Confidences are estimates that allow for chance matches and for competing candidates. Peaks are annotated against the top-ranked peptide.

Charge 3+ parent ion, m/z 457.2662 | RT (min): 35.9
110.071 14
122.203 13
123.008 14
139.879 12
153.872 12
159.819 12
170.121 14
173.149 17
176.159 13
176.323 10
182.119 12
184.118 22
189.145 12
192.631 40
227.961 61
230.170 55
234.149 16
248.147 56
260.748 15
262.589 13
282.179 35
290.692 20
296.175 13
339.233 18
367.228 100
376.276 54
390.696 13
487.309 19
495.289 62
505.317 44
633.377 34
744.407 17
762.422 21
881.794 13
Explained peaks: 376.28 [y1 +K[+229.1629]], 505.32 [y2 +E], 633.38 [y3 +Q], 762.42 [y4 +E], 367.23 [b1 +[+229.1629]-H], 184.12 [b1^2+], 495.29 [b2 +Q], 248.15 [b2^2+], 487.31 [y2-H2O], 744.41 [y4-H2O], 296.18 [b3-NH3^2+], 339.23 [a1], 110.07 [Imm-H], 230.17 [tag ion]
Putative peptide: [+229.1629]-HQLEQEK[+229.1629] (99%)
PTMs: a TMT 6/10/11-plex tag on the N-terminus and a TMT 6/10/11-plex tag on K7; Elemental formula: C54[13C]8H102N14[15N]2O18; Calculated mass: 1368.7767 Da; Intensity explained: 59%; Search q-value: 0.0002; Protein: Karst, isoform E (kst, A8JNJ6); Protein positions: 3641-3647; Neutral mass: 1368.777 Da

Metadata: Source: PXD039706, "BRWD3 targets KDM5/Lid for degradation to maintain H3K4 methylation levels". The sample was taken from Drosophila melanogaster. Experimental condition: material: embryos; time: 18-24 h after egg laying; extract: anti-HA immunoprecipitation; mixed conditions: BRWD3-HA IP and Oregon-R control IP, 3 replicates each. The digesting enzyme was trypsin. MS2 spectra: HCD, acquired on Orbitrap Fusion.